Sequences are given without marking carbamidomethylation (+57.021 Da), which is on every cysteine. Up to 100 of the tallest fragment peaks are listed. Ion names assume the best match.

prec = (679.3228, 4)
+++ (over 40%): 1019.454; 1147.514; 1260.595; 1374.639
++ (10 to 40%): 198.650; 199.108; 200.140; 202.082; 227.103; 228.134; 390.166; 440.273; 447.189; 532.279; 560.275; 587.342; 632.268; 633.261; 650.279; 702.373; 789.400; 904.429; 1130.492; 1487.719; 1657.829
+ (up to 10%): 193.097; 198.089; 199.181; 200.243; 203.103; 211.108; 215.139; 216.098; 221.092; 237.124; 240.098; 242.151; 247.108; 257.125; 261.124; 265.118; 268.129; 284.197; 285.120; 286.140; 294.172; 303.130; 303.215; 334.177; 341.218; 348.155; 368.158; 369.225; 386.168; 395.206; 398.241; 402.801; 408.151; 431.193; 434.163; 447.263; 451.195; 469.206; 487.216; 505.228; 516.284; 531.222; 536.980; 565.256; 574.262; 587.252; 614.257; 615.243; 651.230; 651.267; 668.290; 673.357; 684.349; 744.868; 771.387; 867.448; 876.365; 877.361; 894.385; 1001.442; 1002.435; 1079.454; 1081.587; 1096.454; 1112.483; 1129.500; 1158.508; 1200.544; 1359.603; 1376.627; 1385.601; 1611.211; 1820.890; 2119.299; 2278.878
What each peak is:
  303.215 y2
  440.273 y3
  587.342 y4
  294.172 y4^2
  702.373 y5
  789.400 y6
  395.206 y6^2
  904.429 y7
  1019.454 y8
  1147.514 y9
  574.262 y9^2
  1260.595 y10
  1374.639 y11
  1487.719 y12
  1657.829 y14
  1820.890 y15
  202.082 b2
  303.130 b3
  505.228 b5
  668.290 b6
  894.385 b8
  684.349 y5-H2O
  771.387 y6-H2O
  1001.442 y8-H2O
  1002.435 y8-NH3
  1129.500 y9-H2O
  1130.492 y9-NH3
  565.256 y9-H2O^2
  285.120 b3-H2O
  386.168 b4-H2O
  487.216 b5-H2O
  650.279 b6-H2O
  651.267 b6-NH3
  876.365 b8-H2O
  877.361 b8-NH3
  1096.454 b10-H2O
  193.097 internal YG-CO
  198.089 internal NT-H2O
  199.108 internal PE-CO
  200.140 internal IN-CO
  203.103 internal TT
  216.098 internal NT
  221.092 internal YG
  227.103 internal PE
  228.134 internal IN
  237.124 internal TY-CO
  242.151 internal IQ
  247.108 internal TY-H2O
  261.124 internal YP
  265.118 internal TY
  284.197 internal GII
  334.177 internal YGI
  341.218 internal IIN
  390.166 internal YPE
  398.241 internal GIIN
  447.189 internal PEYG
  447.263 internal YGII
  560.275 internal PEYGI
  673.357 internal PEYGII
Putative peptide: SNTTTYPEYGIINIQDDSDFHKR, probability 99%
Modified residues: none; Chemical formula: C118H176N32O42; Theoretical neutral mass: 2713.2620 Da; Mass error: +0.0 ppm; Intensity explained: 82%; Backbone bonds with an ion: 17 of 22; Neutral mass: 2713.262 Da; Stretches of unproven order: S1-N2, P7-E8, G10-I11, K22-R23

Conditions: The sample originates from Schistosoma mansoni. Sample details: material: esophageal fragment; time: adult, 45 days after mouse infection. Proteolysis: trypsin.